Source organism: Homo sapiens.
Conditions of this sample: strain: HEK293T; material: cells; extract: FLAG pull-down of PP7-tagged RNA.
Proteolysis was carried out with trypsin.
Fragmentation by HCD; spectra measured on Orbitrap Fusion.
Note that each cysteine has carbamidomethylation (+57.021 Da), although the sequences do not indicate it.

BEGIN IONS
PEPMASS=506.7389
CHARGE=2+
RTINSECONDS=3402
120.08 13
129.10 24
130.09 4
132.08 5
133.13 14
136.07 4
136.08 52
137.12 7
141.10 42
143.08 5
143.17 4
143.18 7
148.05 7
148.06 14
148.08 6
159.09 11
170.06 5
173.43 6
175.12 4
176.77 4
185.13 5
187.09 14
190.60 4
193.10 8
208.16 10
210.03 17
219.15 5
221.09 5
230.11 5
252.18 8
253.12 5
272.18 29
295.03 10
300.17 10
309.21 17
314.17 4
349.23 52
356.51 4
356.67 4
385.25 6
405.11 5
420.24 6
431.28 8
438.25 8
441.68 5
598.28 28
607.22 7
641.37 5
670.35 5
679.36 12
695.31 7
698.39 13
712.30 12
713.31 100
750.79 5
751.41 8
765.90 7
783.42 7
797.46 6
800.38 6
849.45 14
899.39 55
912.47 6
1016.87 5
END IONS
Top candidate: LWDCETGK(+4) [0.99]
PTMs: a SILAC label on K8 | Matched intensity: 37% | Cleavages seen: 6 of 7 | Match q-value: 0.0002 | Protein match: Eukaryotic translation initiation factor 3 subunit I (EIF3I, Q13347) | Precursor neutral mass: 1011.463 Da | Order not shown by the fragments: G7-K8
Marked peaks:
  208.16 y2
  309.21 y3
  438.25 y4
  598.28 y5
  713.31 y6
  899.39 y7
  300.17 b2
  133.13 y1-H2O
  420.24 y4-H2O
  441.68 y7-NH3^2
  272.18 a2
  405.11 internal DCE
  159.09 immonium W